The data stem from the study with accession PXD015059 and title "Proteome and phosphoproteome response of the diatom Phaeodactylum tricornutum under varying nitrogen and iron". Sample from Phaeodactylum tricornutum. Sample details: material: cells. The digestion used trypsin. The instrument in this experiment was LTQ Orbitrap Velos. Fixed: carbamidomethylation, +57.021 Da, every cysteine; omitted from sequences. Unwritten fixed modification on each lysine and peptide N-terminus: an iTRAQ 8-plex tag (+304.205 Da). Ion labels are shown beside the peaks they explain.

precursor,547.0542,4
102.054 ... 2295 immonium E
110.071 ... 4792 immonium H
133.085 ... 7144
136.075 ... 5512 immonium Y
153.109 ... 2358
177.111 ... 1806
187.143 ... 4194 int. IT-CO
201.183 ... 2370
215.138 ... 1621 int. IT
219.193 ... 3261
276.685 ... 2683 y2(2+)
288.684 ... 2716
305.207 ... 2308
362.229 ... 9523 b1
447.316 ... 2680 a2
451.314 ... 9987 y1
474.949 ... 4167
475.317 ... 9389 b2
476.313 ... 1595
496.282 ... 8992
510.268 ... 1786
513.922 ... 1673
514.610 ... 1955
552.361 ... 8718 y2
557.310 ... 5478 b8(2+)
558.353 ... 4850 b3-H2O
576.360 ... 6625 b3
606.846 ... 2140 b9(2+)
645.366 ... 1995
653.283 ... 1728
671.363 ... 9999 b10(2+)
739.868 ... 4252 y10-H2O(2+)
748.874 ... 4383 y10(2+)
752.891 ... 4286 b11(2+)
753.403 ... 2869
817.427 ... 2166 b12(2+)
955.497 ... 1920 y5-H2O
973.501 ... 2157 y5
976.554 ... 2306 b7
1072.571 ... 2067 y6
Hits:
* GITIN[Deamidated]TAHVEYETK (probable)
Modifications: deamidation on N5
Calculated mass: 2184.1888 Da
Mass error: -0.5 ppm
Intensity explained: 70%
Bond coverage: 11 of 13
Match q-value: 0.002
Protein match: Elongation factor Tu, chloroplastic (tufA, A0T0K6)
Protein positions: 60-73
Protein's organism: Phaeodactylum tricornutum
Observed mass: 2184.188 Da